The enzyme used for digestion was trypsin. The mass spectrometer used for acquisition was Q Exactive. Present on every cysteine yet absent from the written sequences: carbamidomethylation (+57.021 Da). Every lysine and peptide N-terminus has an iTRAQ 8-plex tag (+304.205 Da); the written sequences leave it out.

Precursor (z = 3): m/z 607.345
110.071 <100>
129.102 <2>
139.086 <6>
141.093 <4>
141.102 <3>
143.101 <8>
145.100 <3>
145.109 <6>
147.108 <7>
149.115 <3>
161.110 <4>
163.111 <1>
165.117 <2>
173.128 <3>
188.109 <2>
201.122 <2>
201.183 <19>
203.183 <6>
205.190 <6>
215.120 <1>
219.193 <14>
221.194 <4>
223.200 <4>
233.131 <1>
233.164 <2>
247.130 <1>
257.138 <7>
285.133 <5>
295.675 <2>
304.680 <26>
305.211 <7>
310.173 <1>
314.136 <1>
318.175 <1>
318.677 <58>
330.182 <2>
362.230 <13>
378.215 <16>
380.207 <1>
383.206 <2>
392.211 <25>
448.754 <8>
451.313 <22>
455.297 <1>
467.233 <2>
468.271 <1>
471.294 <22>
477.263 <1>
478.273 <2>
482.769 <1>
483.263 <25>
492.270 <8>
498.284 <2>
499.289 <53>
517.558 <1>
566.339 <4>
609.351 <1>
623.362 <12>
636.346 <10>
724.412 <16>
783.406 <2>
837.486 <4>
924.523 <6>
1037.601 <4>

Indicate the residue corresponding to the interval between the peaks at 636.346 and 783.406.
Gap of 147.060 observed, consistent with residue mass 147.068 for phenylalanine (F).

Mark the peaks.
110.071 is imm(H); 318.677 is b3(2+); 499.289 is b2; 392.211 is b4(2+); 483.263 is b6-H2O(2+); 451.313 is y1; 471.294 is a2; 724.412 is y4; 362.230 is b1; 623.362 is y3; 636.346 is b3; 448.754 is b5(2+); 492.270 is b6(2+); 257.138 is HF-CO internal; 305.211 is whole tag; 924.523 is y6; 285.133 is HF internal; 1037.601 is y7; 566.339 is y2; 837.486 is y5; 173.128 is LS-CO internal; 383.206 is b4-H2O(2+); 201.122 is LS internal; 783.406 is b4

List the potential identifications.
GHHFLSITGDK
Reliability: almost certain

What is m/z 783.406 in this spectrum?
Identity of m/z 783.406: b4 - the first 4 residues (GHHF), charge 1+.

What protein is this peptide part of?
Warm temperature acclimation-related 65kDa protein (E1U3C1), residues 26 to 36.

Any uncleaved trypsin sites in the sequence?
None were missed.